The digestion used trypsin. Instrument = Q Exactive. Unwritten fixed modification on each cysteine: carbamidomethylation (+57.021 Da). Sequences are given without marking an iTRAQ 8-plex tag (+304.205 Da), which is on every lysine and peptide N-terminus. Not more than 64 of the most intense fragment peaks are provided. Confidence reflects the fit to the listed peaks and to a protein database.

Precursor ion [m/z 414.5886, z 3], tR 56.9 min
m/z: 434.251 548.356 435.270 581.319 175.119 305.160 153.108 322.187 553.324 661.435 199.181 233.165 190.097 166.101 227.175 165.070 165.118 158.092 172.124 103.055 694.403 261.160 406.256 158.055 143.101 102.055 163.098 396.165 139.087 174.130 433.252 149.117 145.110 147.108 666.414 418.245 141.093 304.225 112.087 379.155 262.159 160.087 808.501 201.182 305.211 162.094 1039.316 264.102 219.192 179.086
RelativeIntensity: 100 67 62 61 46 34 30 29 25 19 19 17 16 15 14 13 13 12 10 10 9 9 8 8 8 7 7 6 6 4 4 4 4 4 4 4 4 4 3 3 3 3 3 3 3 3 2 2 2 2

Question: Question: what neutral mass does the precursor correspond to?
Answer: It is 1240.744 Da, since (m/z − 1.00728) × 3 gives that value.

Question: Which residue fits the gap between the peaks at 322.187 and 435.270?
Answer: The spacing comes out at 113.083. That corresponds to leucine or isoleucine (L/I), residue mass 113.084.

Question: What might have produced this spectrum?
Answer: EFLLIFR
Confidence: 99%
Other contenders: none

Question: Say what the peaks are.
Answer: [(102.055, "immonium E"), (112.087, "immonium R-17"), (158.092, "y1-17"), (175.119, "y1"), (199.181, "int LL-28"), (227.175, "int LL"), (233.165, "int FL-28"), (261.160, "int FL"), (305.160, "y2-17"), (305.211, "tag ion"), (322.187, "y2"), (406.256, "a1"), (418.245, "y3-17"), (434.251, "b1"), (435.270, "y3"), (548.356, "y4"), (553.324, "a2"), (581.319, "b2"), (661.435, "y5"), (666.414, "a3"), (694.403, "b3"), (808.501, "y6")]